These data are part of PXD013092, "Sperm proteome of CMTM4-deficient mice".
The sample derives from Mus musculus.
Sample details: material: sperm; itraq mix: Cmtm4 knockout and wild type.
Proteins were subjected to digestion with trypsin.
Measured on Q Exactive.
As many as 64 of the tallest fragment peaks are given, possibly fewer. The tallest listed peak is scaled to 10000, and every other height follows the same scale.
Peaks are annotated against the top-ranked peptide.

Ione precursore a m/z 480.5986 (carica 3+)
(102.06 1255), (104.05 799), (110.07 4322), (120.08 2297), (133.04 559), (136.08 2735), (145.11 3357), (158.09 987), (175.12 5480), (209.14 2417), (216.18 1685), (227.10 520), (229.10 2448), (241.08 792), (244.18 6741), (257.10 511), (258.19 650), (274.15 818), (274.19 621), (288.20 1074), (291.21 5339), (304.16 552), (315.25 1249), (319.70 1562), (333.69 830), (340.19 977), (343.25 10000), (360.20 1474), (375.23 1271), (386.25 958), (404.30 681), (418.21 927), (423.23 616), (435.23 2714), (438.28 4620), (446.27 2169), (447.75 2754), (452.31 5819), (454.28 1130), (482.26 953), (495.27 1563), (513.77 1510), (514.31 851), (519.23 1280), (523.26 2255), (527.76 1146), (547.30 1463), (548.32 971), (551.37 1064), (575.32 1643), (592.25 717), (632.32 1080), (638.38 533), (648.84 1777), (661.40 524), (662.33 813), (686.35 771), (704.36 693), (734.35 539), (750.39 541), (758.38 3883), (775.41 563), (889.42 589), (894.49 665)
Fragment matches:
ion	m/z
immonium E	102.06
immonium M	104.05
immonium F	120.08
cleaved tag	145.11
b1	258.19
y1-17	274.19
y1	291.21
b2	386.25
y2	438.28
b3	514.31
y3	551.37
b5	758.38
b6	889.42
Call: [iTRAQ4plex]-LQQEDMIFK[iTRAQ4plex]
Confidence: very high
PTMs: an iTRAQ 4-plex tag on the N-terminus and an iTRAQ 4-plex tag on K9
Explained intensity: 23%
Bond coverage: 7 of 8